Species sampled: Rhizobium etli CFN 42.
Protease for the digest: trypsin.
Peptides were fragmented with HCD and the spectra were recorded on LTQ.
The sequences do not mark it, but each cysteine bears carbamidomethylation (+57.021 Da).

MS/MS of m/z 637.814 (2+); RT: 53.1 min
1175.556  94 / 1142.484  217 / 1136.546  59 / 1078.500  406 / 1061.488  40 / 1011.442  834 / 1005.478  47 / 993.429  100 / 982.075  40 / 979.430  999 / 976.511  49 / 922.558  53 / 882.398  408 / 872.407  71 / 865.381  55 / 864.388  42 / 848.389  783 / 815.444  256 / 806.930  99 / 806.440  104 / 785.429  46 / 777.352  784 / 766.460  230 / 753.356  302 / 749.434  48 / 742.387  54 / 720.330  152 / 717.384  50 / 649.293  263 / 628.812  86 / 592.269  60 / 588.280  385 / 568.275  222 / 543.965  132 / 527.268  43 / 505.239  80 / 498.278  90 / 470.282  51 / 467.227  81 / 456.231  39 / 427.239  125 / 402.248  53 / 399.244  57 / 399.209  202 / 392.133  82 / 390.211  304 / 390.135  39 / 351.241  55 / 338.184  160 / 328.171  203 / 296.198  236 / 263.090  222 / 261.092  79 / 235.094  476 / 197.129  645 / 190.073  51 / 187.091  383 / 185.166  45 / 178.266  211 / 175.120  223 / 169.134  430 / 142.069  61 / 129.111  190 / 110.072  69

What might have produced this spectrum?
{"VPVMAGAGSN(deam)NTR": "very strong, 98%"}

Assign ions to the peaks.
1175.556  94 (y12) / 1142.484  217 (?) / 1136.546  59 (?) / 1078.500  406 (y11) / 1061.488  40 (?) / 1011.442  834 (?) / 1005.478  47 (?) / 993.429  100 (?) / 982.075  40 (?) / 979.430  999 (y10) / 976.511  49 (?) / 922.558  53 (?) / 882.398  408 (?) / 872.407  71 (?) / 865.381  55 (?) / 864.388  42 (?) / 848.389  783 (y9) / 815.444  256 (?) / 806.930  99 (?) / 806.440  104 (?) / 785.429  46 (?) / 777.352  784 (y8) / 766.460  230 (?) / 753.356  302 (?) / 749.434  48 (?) / 742.387  54 (?) / 720.330  152 (y7) / 717.384  50 (?) / 649.293  263 (y6) / 628.812  86 (p-H2O^2) / 592.269  60 (y5) / 588.280  385 (y12^2) / 568.275  222 (?) / 543.965  132 (?) / 527.268  43 (int. PVMAGA) / 505.239  80 (y4) / 498.278  90 (b5) / 470.282  51 (a5) / 467.227  81 (?) / 456.231  39 (int. PVMAG) / 427.239  125 (b4) / 402.248  53 (?) / 399.244  57 (a4) / 399.209  202 (int. PVMA) / 392.133  82 (?) / 390.211  304 (y3) / 390.135  39 (?) / 351.241  55 (?) / 338.184  160 (?) / 328.171  203 (int. PVM) / 296.198  236 (b3) / 263.090  222 (?) / 261.092  79 (?) / 235.094  476 (?) / 197.129  645 (b2) / 190.073  51 (?) / 187.091  383 (?) / 185.166  45 (?) / 178.266  211 (?) / 175.120  223 (y1) / 169.134  430 (a2) / 142.069  61 (?) / 129.111  190 (?) / 110.072  69 (?)

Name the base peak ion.
mz=979.430; ion=y10; description=the last 10 residues (MAGAGSNNTR), charge 1+